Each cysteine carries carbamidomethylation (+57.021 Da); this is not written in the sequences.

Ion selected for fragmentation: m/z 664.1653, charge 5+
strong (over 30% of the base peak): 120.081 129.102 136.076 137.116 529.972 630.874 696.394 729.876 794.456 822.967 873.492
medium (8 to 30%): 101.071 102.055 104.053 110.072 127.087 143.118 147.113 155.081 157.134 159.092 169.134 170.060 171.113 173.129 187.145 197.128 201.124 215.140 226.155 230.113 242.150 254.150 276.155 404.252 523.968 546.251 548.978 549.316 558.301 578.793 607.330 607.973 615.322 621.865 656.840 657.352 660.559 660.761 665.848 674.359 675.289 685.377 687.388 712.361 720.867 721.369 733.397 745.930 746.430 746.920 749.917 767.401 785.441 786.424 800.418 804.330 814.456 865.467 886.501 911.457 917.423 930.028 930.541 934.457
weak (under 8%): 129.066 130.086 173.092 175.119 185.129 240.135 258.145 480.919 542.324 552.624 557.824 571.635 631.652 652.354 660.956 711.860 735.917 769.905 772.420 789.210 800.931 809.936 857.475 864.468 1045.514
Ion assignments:
147.11 y1
276.16 y2
404.25 y3
630.87 y10++
696.39 y11++
745.93 y12++
794.46 y13++
529.97 y13+++
822.97 y14++
548.98 y14+++
873.49 y15++
930.03 y16++
546.25 b6
675.29 b7
804.33 b8
917.42 b9
1045.51 b10
615.32 b12++
665.85 b13++
729.88 b14++
786.42 b15++
558.30 b16+++
129.10 y1-H2O
130.09 y1-NH3
258.15 y2-H2O
621.87 y10-H2O++
687.39 y11-H2O++
785.44 y13-H2O++
814.46 y14-NH3++
656.84 b13-H2O++
720.87 b14-H2O++
721.37 b14-NH3++
660.56 prec-H2O^5
660.76 prec-NH3^5
127.09 GP-CO internal
155.08 GP internal
157.13 LA-CO internal
169.13 PV-CO internal
173.09 AT internal
185.13 LA internal
187.15 LT-CO internal
197.13 PV internal
215.14 LT internal
230.11 TQ internal
242.15 QL internal
254.15 GPV internal
101.07 imm(Q)
102.06 imm(E)
104.05 imm(M)
136.08 imm(Y)
549.32 y14+++ isotope
660.96 prec-NH3^5 isotope
746.43 y12++ isotope
Assignment: KGDSSAEELKLATQLTGPVMPVRNVYKKEK (0.99)
Mods: none; Molecular formula: C145H246N40O46S; Error: +1.2 ppm; Bonds covered: 17 of 29; Protein match: Large ribosomal subunit protein eL13 (RPL13, P26373); Residues: 136-165; Organism: Homo sapiens; Order not fixed by the main ion series: K1-A6, L11-A12, P21-K27

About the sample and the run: Sample source (organism): Homo sapiens. SILAC-labelled cell lysates mixed, limited proteolysis with proteinase K followed by trypsin (double digestion) or trypsin only (single digestion); bottom-up LC-MS/MS on a Q Exactive, three technical injections per biological replicate. The protease used was trypsin. Peptides were fragmented with HCD.